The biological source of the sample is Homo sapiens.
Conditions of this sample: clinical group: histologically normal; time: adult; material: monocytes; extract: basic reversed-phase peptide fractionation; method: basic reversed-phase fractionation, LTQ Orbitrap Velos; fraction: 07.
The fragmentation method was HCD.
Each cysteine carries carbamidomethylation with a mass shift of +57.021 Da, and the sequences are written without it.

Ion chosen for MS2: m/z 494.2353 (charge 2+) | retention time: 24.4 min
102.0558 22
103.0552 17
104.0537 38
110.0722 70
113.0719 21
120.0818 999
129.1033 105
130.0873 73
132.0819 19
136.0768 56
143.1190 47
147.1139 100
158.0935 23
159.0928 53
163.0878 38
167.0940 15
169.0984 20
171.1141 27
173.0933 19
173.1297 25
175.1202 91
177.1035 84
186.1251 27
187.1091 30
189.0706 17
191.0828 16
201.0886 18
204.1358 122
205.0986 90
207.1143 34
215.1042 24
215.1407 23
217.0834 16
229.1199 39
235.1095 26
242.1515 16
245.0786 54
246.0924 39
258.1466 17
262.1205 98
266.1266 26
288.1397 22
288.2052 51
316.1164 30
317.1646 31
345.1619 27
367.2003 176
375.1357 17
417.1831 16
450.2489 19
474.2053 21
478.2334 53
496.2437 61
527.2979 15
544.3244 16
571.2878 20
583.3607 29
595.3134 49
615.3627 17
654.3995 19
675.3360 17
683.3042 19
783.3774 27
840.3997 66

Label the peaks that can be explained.
102.0558  imm(E)
104.0537  imm(M)
120.0818  imm(F)
129.1033  y1-H2O
130.0873  y1-NH3
136.0768  imm(Y)
147.1139  y1
177.1035  a2
186.1251  y2-H2O
187.1091  y2-NH3
189.0706  int GM
204.1358  y2
205.0986  b2
229.1199  int VE
246.0924  int GGM
262.1205  b3
288.1397  int GMV
345.1619  int GGMV
367.2003  y3
417.1831  int GMVE
478.2334  y4-H2O
496.2437  y4
595.3134  y5
783.3774  y7
840.3997  y8

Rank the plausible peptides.
1. FGGMVEYGK: 0.99

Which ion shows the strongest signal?
What appears at m/z 120.0818 is imm(F), namely the immonium ion of phenylalanine.

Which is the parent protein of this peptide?
Host cell factor 1 (HCFC1, P51610), residues 97 to 105.

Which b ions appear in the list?
b2 and b3.